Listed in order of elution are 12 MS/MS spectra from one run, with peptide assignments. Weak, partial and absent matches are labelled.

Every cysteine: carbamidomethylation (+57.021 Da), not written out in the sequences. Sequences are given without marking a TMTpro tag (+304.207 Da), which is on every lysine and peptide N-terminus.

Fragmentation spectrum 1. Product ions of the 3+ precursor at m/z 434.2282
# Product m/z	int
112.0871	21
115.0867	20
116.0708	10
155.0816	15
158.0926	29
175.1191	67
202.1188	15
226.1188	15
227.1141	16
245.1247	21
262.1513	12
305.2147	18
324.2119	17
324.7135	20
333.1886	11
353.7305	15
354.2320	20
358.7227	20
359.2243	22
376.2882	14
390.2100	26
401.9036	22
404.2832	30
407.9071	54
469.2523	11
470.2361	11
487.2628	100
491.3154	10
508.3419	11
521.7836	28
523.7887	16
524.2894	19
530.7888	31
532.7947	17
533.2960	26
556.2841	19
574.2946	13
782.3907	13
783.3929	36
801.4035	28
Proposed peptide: VSRS(+79.97)PGASR
Estimated confidence: 0.99
Chemical formula: C44[13C]7H91N16[15N]2O19P; Protein match: Splicing factor, suppressor of white-apricot homolog (SFSWAP, Q12872); Measured neutral mass: 1299.663 Da
Assignments:
  487.2628 y(5)
  175.1191 y(1)
  404.2832 b(1)
  158.0926 y(1)-NH3
  390.2100 y(4)
  112.0871 R-NH3 immonium
  245.1247 y(2)-NH3
  358.7227 b(4)-H3PO4^2+
  556.2841 y(6)-H3PO4
  305.2147 whole tag
  324.2119 b(3)^2+
  226.1188 int(PGA)
  155.0816 int(PG)
  376.2882 a(1)
  262.1513 y(2)
  470.2361 y(5)-NH3
  469.2523 y(5)-H2O
  333.1886 y(3)
  491.3154 b(2)

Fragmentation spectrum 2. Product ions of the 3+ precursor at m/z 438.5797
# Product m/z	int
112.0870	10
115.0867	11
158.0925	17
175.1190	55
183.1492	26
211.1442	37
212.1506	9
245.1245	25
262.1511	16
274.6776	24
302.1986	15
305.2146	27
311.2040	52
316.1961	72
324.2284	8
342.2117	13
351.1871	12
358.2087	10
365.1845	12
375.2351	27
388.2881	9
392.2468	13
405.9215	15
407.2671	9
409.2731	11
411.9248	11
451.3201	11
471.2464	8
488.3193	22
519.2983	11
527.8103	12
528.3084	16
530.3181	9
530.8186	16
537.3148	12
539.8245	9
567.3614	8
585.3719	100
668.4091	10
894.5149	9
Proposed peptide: SRT(+79.97)PLISR
Estimated confidence: 0.99
Chemical formula: C47[13C]7H98N15[15N]2O18P; Protein match: Serine/arginine repetitive matrix protein 2 (SRRM2, Q9UQ35); Measured neutral mass: 1312.717 Da
Assignments:
  585.3719 y(5)
  316.1961 b(3)-H3PO4^2+
  175.1190 y(1)
  211.1442 int(PL)
  305.2146 whole tag
  375.2351 y(3)
  183.1492 int(PL-CO)
  245.1245 y(2)-NH3
  274.6776 b(2)^2+
  488.3193 y(4)
  158.0925 y(1)-NH3
  262.1511 y(2)
  405.9215 precursor-H3PO4^3+
  392.2468 b(1)
  365.1845 b(3)^2+
  358.2087 y(3)-NH3
  112.0870 R-NH3 immonium
  668.4091 y(6)-H3PO4
  324.2284 int(PLI)
  567.3614 y(5)-H2O

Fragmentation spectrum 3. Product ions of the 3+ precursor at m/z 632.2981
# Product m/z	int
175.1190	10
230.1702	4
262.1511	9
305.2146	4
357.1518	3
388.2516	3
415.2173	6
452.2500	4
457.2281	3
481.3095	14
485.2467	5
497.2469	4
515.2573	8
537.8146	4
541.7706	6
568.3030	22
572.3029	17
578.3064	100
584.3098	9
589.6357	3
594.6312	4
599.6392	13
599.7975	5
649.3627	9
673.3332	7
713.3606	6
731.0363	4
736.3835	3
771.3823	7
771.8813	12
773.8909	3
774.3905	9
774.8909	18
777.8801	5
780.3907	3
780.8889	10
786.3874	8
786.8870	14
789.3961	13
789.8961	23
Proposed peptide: M(+15.99)FGGPGTASRPSS(+79.97)SR
Estimated confidence: 0.40
Could also be: M(+15.99)FGGPGTASRPS(+79.97)SSR, 0.30; M(+15.99)FGGPGTAS(+79.97)RPSSSR, 0.20; M(+15.99)FGGPGTASRPSSS(+79.97)R, 0.10
The doubt is over which residue is modified.
Protein match: Vimentin (VIM, P08670); Measured neutral mass: 1893.872 Da
Assignments, assuming the first:
  599.6392 precursor-H3PO4^3+
  175.1190 y(1)
  262.1511 y(2)
  649.3627 b(4)-CH4SO
  515.2573 y(5)-H3PO4
  673.3332 y(14)-H3PO4^2+
  713.3606 b(4)
  415.2173 y(8)-H3PO4^2+
  599.7975 y(13)-H3PO4^2+
  305.2146 whole tag
  452.2500 b(1)

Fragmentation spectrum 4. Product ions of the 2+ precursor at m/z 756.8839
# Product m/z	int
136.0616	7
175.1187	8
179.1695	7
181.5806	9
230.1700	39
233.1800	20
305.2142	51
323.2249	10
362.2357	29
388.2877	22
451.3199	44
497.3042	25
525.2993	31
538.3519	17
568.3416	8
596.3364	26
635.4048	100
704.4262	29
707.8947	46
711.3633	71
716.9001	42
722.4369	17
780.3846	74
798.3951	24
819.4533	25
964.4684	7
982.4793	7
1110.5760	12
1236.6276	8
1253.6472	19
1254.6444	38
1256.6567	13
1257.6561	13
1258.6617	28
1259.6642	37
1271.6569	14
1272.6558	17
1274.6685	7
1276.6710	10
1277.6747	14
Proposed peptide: GYADS(+79.97)PSK
Estimated confidence: 0.99
Chemical formula: C51[13C]14H104N11[15N]4O23P; Protein match: Adenylyl cyclase-associated protein 1 (CAP1, Q01518); Measured neutral mass: 1511.753 Da
Assignments:
  635.4048 y(3)
  780.3846 b(5)-H3PO4
  711.3633 b(4)
  305.2142 whole tag
  707.8947 precursor-H3PO4^2+
  451.3199 y(1)
  525.2993 b(2)
  362.2357 b(1)
  704.4262 y(4)-H3PO4
  596.3364 b(3)
  497.3042 a(2)
  819.4533 y(5)-H3PO4
  538.3519 y(2)
  568.3416 a(3)
  964.4684 b(7)-H3PO4

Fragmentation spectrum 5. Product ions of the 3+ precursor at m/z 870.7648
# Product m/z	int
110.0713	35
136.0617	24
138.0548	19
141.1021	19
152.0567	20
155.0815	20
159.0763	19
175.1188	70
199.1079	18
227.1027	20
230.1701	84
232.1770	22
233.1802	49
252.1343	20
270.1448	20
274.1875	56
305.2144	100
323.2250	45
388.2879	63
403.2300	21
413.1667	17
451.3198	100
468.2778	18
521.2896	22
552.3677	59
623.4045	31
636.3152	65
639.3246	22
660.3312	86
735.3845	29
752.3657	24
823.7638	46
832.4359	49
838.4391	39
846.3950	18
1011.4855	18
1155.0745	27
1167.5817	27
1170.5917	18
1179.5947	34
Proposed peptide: TDDVS(+79.97)EKTSLADQEEVR
Estimated confidence: 0.55
Could also be: TDDVSEKTS(+79.97)LADQEEVR, 0.25; TDDVSEKT(+79.97)SLADQEEVR, 0.15
The doubt is over which residue is modified.
Protein match: Phospholipid-transporting ATPase IA (ATP8A1, Q9Y2Q0); Measured neutral mass: 2609.273 Da
Assignments, assuming the first:
  305.2144 whole tag
  660.3312 y(5)
  175.1188 y(1)
  636.3152 b(3)
  274.1875 y(2)
  735.3845 b(4)
  521.2896 b(2)
  403.2300 y(3)
  846.3950 y(7)

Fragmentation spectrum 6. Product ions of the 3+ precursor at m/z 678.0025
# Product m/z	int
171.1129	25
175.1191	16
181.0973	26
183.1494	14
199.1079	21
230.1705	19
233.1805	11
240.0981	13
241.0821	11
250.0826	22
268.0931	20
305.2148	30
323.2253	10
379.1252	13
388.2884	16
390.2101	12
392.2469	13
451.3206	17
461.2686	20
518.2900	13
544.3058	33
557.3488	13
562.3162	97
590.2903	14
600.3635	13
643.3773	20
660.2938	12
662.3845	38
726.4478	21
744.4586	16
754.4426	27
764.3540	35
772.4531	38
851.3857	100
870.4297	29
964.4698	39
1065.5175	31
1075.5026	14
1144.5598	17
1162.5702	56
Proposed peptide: SS(+79.97)TPLPTISSSAENTR
Estimated confidence: 0.55
Could also be: SST(+79.97)PLPTISSSAENTR, 0.40
The doubt is over which residue is modified.
Protein match: Lamina-associated polypeptide 2, isoform alpha (TMPO, P42166); Measured neutral mass: 2030.986 Da
Assignments, assuming the first:
  851.3857 y(8)
  562.3162 b(3)-H3PO4
  1162.5702 y(11)
  964.4698 y(9)
  772.4531 b(5)-H3PO4
  764.3540 y(7)
  1065.5175 y(10)
  305.2148 whole tag
  870.4297 b(5)
  181.0973 int(TP-H2O)
  171.1129 int(TP-CO)
  199.1079 int(TP)
  461.2686 b(2)-H3PO4
  1144.5598 y(11)-H2O
  175.1191 y(1)
  590.2903 y(5)
  392.2469 b(1)
  660.2938 b(3)
  390.2101 y(3)

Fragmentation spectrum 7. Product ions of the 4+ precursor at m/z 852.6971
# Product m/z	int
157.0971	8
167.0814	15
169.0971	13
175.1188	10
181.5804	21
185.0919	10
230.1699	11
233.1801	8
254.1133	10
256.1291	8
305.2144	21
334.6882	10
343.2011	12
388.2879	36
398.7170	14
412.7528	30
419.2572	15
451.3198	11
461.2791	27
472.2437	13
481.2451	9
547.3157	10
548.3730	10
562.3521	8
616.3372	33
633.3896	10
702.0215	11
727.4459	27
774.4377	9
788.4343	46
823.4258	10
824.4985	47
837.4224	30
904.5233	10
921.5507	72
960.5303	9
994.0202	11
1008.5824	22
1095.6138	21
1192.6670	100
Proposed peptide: NQS(+79.97)PTEAEKPASSSLPSSPPPQLLTR
Estimated confidence: 0.90
Chemical formula: C132[13C]14H242N35[15N]4O51P; Protein match: Nuclear pore complex protein Nup88 (NUP88, Q99567); Measured neutral mass: 3406.759 Da
Assignments:
  1192.6670 y(11)
  921.5507 y(8)
  824.4985 y(7)
  788.4343 b(9)-H3PO4^2+
  616.3372 b(3)-H3PO4
  837.4224 b(9)^2+
  412.7528 y(7)^2+
  461.2791 y(8)^2+
  727.4459 y(6)
  1008.5824 y(9)
  1095.6138 y(10)
  305.2144 whole tag
  167.0814 int(PS-H2O)
  419.2572 b(1)
  169.0971 int(PA)
  185.0919 int(PS)
  904.5233 y(8)-NH3
  175.1188 y(1)
  547.3157 b(2)
  633.3896 int(AEK)
  960.5303 int(PTEAEK)
  562.3521 int(EK)
  256.1291 int(PAS)
  157.0971 int(PS-CO)

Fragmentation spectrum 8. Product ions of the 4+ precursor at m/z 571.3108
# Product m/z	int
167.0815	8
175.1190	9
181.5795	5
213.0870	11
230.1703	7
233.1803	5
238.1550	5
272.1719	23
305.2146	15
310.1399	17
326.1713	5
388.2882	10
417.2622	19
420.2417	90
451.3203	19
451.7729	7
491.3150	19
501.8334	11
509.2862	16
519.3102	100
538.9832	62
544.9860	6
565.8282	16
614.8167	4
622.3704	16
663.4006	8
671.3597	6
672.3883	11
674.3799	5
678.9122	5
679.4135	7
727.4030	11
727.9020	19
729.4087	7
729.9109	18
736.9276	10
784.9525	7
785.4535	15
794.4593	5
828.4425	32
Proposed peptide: DVPPDILLDS(+79.97)PERK
Estimated confidence: 0.99
Chemical formula: C86[13C]14H167N20[15N]4O33P; Protein match: Nipped-B-like protein (NIPBL, Q6KC79); Measured neutral mass: 2281.214 Da
Assignments:
  519.3102 b(2)
  420.2417 b(1)
  828.4425 b(5)
  451.3203 y(1)
  727.9020 y(9)^2+
  491.3150 a(2)
  417.2622 y(4)^2+
  310.1399 int(PPD)
  509.2862 y(6)-H3PO4^2+
  622.3704 y(8)-H3PO4^2+
  565.8282 y(7)-H3PO4^2+
  305.2146 whole tag
  213.0870 int(PD)
  451.7729 y(5)-H3PO4^2+
  679.4135 y(9)-H3PO4^2+ isotope
  784.9525 y(11)-H3PO4^2+
  671.3597 y(8)^2+
  326.1713 int(PDI)
  678.9122 y(9)-H3PO4^2+
  614.8167 y(7)^2+

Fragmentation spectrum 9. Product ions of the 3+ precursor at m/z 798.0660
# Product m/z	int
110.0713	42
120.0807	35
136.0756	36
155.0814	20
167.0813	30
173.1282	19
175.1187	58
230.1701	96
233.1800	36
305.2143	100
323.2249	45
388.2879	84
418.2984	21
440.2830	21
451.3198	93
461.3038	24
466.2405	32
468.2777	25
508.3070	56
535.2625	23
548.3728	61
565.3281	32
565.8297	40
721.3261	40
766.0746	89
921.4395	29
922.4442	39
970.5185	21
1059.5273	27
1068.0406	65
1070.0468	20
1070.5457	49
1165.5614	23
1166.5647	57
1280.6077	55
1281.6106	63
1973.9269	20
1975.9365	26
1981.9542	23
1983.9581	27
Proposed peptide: YKDNPFSLGES(+79.97)FGSR
Estimated confidence: 0.95
Chemical formula: C92[13C]14H161N22[15N]4O34P; Protein match: ADP-ribosylation factor GTPase-activating protein 2 (ARFGAP2, Q8N6H7); Measured neutral mass: 2391.176 Da
Assignments:
  305.2143 whole tag
  175.1187 y(1)
  508.3070 b(3)^2+
  565.8297 b(4)^2+ isotope
  721.3261 y(7)-H3PO4
  136.0756 Y immonium
  120.0807 F immonium
  565.3281 b(4)^2+
  466.2405 y(4)
  921.4395 y(9)-H3PO4
  468.2777 b(1)
  1165.5614 y(11)-H3PO4
  535.2625 y(5)-H3PO4
  440.2830 a(1)

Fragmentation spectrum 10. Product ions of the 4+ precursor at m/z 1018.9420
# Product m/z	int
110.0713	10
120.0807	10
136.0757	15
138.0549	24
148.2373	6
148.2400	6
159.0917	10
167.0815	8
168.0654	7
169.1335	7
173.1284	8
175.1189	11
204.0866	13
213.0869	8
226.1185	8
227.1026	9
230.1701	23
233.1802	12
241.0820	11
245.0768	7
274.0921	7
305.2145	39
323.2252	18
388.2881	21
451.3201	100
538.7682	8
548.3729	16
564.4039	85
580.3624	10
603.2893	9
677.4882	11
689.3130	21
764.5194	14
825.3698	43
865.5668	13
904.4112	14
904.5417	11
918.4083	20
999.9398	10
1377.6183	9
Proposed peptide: QDRENEEGDTGNWYSSDEDEGGS(+79.97)S(+79.97)VTSILK
Estimated confidence: 0.20
Could also be: QDRENEEGDTGNWYSS(+79.97)DEDEGGSS(+79.97)VTSILK, 0.15; QDRENEEGDTGNWYSS(+79.97)DEDEGGS(+79.97)SVTSILK, 0.15; QDRENEEGDTGNWYS(+79.97)S(+79.97)DEDEGGSSVTSILK, 0.10
The doubt is over which residue is modified.
Measured neutral mass: 4071.739 Da
Assignments, assuming the first:
  451.3201 y(1)
  564.4039 y(2)
  825.3698 b(12)^2+
  305.2145 whole tag
  689.3130 b(9)^2+
  918.4083 b(13)^2+
  136.0757 Y immonium
  764.5194 y(4)
  865.5668 y(5)
  677.4882 y(3)
  159.0917 W immonium
  999.9398 b(14)^2+
  603.2893 b(7)^2+
  1377.6183 b(9)
  538.7682 b(6)^2+
  245.0768 int(DE)

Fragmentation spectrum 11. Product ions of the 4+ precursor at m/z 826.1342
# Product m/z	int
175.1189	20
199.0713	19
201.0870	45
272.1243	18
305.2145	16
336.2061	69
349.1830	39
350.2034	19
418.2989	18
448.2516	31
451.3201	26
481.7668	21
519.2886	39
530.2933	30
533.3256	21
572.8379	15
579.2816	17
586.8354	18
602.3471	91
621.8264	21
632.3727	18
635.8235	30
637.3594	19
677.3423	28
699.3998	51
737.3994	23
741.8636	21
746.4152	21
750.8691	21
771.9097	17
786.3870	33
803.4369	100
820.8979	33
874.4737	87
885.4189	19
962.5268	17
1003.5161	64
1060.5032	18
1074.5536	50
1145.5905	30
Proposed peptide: LDS(+79.97)PPPS(+79.97)PITEASEAAEAAEAGNLAVSSR
Estimated confidence: 0.98
Chemical formula: C127[13C]7H220N34[15N]2O56P2; Protein match: 182 kDa tankyrase-1-binding protein (TNKS1BP1, Q9C0C2); Measured neutral mass: 3300.508 Da
Assignments:
  803.4369 y(8)
  602.3471 b(3)-H3PO4
  874.4737 y(9)
  1003.5161 y(10)
  699.3998 b(4)-H3PO4
  1074.5536 y(11)
  201.0870 int(EA)
  349.1830 y(3)
  519.2886 y(5)
  448.2516 y(4)
  1145.5905 y(12)
  533.3256 b(2)
  746.4152 y(7)
  175.1189 y(1)
  418.2989 b(1)
  632.3727 y(6)
  272.1243 int(EAA)
  1060.5032 b(7)-H3PO4
  305.2145 whole tag

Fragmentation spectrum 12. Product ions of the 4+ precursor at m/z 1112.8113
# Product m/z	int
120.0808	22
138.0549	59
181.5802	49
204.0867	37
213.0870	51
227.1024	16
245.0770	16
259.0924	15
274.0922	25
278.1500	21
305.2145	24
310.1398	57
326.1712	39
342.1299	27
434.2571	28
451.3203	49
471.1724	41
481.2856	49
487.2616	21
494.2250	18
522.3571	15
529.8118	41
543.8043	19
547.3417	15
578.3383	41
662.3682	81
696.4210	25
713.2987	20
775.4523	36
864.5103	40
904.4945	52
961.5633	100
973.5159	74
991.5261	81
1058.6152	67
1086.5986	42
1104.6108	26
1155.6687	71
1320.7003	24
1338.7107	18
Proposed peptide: EIDLESIFSLNPDLVPDEEIEPS(+79.97)PETPPPPASSAK
Estimated confidence: 0.70
Could also be: EIDLESIFSLNPDLVPDEEIEPSPET(+79.97)PPPPASSAK, 0.15
The doubt is over which residue is modified.
Protein match: Kinesin-like protein KIF2A (KIF2A, O00139); Measured neutral mass: 4447.216 Da
Assignments, assuming the first:
  961.5633 y(7)
  991.5261 b(6)
  662.3682 b(3)
  973.5159 b(6)-H2O
  1155.6687 y(9)
  1058.6152 y(8)
  904.4945 b(5)
  213.0870 int(PD)
  451.3203 y(1)
  481.2856 y(7)^2+
  1086.5986 b(7)-H2O
  471.1724 int(PDEE)
  529.8118 y(8)^2+
  578.3383 y(9)^2+
  864.5103 y(6)
  326.1712 int(PDL)
  775.4523 b(4)
  434.2571 b(1)
  342.1299 int(PDE)
  1104.6108 b(7)
  696.4210 y(4)
  1320.7003 b(9)-H2O
  305.2145 whole tag
  120.0808 F immonium
  713.2987 int(PDEEIE)
  1338.7107 b(9)
  245.0770 int(DE)
  227.1024 int(EP)
  547.3417 b(2)
  522.3571 y(2)
  259.0924 int(EE)

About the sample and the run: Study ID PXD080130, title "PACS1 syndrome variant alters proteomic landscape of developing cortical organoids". Sample organism: Homo sapiens. Sample details: material: cortical organoids. Protease for the digest: trypsin. Fragmentation by HCD; spectra measured on Orbitrap Fusion Lumos.